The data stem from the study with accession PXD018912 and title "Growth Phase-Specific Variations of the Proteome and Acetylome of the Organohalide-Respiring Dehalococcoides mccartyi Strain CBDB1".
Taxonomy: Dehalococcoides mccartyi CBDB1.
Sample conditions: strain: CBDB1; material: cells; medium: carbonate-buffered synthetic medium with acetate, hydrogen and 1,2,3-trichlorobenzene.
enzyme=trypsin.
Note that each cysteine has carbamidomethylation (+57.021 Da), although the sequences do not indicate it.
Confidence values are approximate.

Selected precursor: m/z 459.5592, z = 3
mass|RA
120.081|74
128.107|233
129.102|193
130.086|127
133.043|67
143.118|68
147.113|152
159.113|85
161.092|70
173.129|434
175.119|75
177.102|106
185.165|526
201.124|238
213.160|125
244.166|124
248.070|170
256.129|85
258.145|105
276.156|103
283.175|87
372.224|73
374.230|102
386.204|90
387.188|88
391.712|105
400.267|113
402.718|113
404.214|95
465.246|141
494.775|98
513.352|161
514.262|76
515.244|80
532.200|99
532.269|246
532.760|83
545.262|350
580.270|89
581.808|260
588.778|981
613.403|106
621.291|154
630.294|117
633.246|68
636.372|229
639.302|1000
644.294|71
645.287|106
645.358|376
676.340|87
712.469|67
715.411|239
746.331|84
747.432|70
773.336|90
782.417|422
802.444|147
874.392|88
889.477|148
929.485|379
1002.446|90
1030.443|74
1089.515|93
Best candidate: VTSCFHLQQEK - firm, 99%
Elemental formula: C59H93N17O19S; Calculated mass: 1375.6554 Da; Error: +0.2 ppm; Cleavages seen: 10 of 10; Observed mass: 1375.656 Da
Peak identities: 147.113 is y1 +K; 276.156 is y2 +E; 404.214 is y3 +Q; 532.269 is y4 +Q; 645.358 is y5 +L; 782.417 is y6 +H; 391.712 is y6 2+; 929.485 is y7 +F; 465.246 is y7 2+; 1089.515 is y8 +C; 545.262 is y8 2+; 588.778 is y9 2+ +S; 639.302 is y10 2+ +T; 201.124 is b2 +VT; 129.102 is y1-H2O; 130.086 is y1-NH3; 258.145 is y2-H2O; 386.204 is y3-H2O; 387.188 is y3-NH3; 514.262 is y4-H2O; 515.244 is y4-NH3; 580.270 is y9-NH3 2+; 630.294 is y10-H2O 2+; 173.129 is a2; 248.070 is int SC; 532.200 is int SCFH; 120.081 is Imm-F; 133.043 is Imm-C(cam)